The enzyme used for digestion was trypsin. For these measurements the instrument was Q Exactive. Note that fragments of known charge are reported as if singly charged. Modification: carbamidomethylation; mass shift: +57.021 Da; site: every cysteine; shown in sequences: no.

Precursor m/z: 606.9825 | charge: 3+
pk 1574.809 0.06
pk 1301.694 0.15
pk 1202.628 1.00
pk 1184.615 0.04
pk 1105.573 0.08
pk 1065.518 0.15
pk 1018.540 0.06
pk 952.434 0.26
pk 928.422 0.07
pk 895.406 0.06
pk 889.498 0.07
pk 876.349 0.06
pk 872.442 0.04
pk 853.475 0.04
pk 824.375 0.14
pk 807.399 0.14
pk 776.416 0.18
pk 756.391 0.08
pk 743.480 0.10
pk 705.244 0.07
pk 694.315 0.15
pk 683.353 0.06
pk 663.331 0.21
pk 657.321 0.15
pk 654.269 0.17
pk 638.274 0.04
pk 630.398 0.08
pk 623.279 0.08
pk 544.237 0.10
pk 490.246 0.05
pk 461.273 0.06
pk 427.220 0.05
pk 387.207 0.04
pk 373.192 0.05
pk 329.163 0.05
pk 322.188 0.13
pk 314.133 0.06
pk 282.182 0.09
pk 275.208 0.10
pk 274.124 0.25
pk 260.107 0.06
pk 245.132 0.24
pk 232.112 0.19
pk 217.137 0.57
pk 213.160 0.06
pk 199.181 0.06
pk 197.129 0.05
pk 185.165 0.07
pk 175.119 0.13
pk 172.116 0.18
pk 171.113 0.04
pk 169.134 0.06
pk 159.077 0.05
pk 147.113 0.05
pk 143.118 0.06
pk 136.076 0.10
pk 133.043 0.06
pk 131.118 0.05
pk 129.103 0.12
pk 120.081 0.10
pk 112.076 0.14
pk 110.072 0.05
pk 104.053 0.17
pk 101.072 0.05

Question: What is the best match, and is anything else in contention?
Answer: MLLCVPSELLSDADKK (prob. 99%)

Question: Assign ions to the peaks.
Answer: imm(M) (104.053) | y1-H2O (129.103) | imm(C(cam)) (133.043) | y1 (147.113) | internal VP-CO (169.134) | internal VP (197.129) | a2 (217.137) | internal CV-CO (232.112) | b2 (245.132) | internal CV (260.107) | internal LC (274.124) | y2 (275.208) | internal PSE (314.133) | internal LCV (373.192) | internal LLC (387.207) | internal PSEL (427.220) | y4 (461.273) | y6 (663.331) | y7 (776.416) | y8 (889.498) | y9 (1018.540) | y10 (1105.573) | y11-H2O (1184.615) | y11 (1202.628) | y12 (1301.694) | y14 (1574.809)

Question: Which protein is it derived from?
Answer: Ethanolamine-phosphate cytidylyltransferase (Tb11.01.5730, Q382C3), residues 165 to 180.

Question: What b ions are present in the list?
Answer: b2.

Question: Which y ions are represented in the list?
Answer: y1, y2, y4, y6, y7, y8, y9, y10, y11, y12 and y14.